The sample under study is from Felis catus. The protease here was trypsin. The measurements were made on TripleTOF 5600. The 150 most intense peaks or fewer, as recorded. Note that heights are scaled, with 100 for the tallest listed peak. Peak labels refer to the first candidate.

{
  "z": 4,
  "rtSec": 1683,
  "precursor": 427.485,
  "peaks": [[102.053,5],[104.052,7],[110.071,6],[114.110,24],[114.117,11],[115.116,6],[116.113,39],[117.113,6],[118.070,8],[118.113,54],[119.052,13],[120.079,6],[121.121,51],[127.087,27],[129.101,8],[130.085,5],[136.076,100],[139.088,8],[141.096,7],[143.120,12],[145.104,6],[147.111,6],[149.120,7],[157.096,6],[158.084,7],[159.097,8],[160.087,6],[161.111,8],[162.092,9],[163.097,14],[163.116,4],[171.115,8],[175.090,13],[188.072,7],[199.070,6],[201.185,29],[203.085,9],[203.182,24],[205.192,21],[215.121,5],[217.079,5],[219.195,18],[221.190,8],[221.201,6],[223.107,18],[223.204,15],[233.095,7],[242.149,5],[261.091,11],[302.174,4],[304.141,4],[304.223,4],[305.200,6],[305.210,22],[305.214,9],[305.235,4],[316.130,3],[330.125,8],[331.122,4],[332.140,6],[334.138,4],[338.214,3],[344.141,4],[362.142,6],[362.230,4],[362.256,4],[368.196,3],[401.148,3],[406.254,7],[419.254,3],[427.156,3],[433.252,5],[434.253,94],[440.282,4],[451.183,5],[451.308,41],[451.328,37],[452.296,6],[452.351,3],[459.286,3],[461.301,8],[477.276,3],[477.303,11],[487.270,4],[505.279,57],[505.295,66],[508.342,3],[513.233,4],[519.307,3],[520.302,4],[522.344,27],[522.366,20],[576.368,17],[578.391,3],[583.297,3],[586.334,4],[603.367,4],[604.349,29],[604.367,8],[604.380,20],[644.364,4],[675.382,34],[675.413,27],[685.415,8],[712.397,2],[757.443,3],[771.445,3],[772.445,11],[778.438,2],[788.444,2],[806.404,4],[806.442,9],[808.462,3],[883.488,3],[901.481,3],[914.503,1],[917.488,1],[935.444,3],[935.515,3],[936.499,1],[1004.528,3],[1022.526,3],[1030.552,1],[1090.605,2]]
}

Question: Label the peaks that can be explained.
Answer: 451.308 (y1) | 522.344 (y2) | 685.415 (y3) | 772.445 (y4) | 901.481 (y5) | 434.253 (b1) | 505.295 (b2) | 604.367 (b3) | 675.382 (b4) | 806.442 (b5) | 1022.526 (b7) | 883.488 (y5-H2O) | 487.270 (b2-H2O) | 406.254 (a1) | 477.303 (a2) | 576.368 (a3) | 778.438 (a5) | 242.149 (internal AVA) | 451.183 (internal ESYA) | 102.053 (imm. E) | 104.052 (imm. M) | 136.076 (imm. Y) | 305.210 (cleaved tag) | 114.110 (reporter ion) | 114.117 (reporter ion) | 115.116 (reporter ion) | 116.113 (reporter ion) | 117.113 (reporter ion) | 118.113 (reporter ion) | 121.121 (reporter ion)

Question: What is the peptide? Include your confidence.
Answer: (itraq8)-EAVAMESYAK(itraq8)
How sure: near certain, 99%

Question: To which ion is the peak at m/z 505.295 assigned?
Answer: Peak at m/z 505.295, assigned b2: the first 2 residues (EA), charge 1+.